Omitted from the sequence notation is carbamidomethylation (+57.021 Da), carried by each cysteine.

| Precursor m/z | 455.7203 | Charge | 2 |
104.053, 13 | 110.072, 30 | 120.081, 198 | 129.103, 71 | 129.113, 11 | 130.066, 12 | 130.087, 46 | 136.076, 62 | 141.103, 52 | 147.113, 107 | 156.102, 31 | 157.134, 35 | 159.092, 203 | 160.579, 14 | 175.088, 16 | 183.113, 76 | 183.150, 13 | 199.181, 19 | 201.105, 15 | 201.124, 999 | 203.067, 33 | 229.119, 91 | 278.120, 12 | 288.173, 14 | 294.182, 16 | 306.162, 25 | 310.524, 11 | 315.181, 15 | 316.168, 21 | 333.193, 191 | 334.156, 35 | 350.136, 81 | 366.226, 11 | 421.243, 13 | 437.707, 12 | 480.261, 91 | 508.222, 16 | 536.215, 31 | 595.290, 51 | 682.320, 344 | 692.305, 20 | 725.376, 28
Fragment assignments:
120.081 → imm. F
129.103 → y(1)-H2O+
130.087 → y(1)-NH3+
147.113 → y(1)+
159.092 → imm. W
201.124 → a(2)+
203.067 → internal SD
229.119 → b(2)+
306.162 → internal FW-CO
315.181 → y(2)-H2O+
316.168 → y(2)-NH3+
333.193 → y(2)+
334.156 → internal FW
350.136 → internal SDF
480.261 → y(3)+
536.215 → internal SDFW
595.290 → y(4)+
682.320 → y(5)+
Putative peptide: DLSDFWK, near certain, 99%
PTMs: none; Molecular formula: C43H59N9O13; Error: +3.1 ppm; Explained intensity: 83%; Bonds covered: 5 of 6; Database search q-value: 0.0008; Precursor neutral mass: 909.426 Da

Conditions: The enzyme used for digestion was trypsin. Peptide fragmentation: HCD.